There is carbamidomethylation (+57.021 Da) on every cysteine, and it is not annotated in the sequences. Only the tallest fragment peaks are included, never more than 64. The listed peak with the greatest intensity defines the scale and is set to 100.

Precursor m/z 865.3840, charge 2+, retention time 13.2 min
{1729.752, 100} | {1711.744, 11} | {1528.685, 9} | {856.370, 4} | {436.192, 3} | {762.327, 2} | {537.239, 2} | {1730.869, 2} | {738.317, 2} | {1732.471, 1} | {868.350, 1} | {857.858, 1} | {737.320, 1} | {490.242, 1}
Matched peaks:
- 490.242: y3+ +EWR
- 1528.685: y13+
- 436.192: b4+
- 537.239: b5+ +T
- 737.320: b7+ +AE
- 868.350: b8+ +M
- 856.370: precursor-H2O++
- 1729.752: precursor+
ID: NSPHTAEMVSADEWR (prob. 90%)
Modified residues: none | Theoretical neutral mass: 1728.7526 Da | Precursor mass error: +0.5 ppm | Intensity explained: 86% | Bond coverage: 6 of 14 | Source protein: Glycine dehydrogenase (decarboxylating) (gcvP, B2UNH4) | Protein positions: 882-896 | Species: Akkermansia muciniphila | Neutral mass: 1728.753 Da

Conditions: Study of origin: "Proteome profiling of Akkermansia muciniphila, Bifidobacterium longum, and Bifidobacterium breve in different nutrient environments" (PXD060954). The sample comes from Akkermansia muciniphila ATCC BAA-835. Experimental condition: strain: ATCC BAA-835; treatment: monoculture; medium: BHI base medium; material: cell pellet; time: 24 h. Proteins were subjected to digestion with trypsin. Data were collected on timsTOF Pro.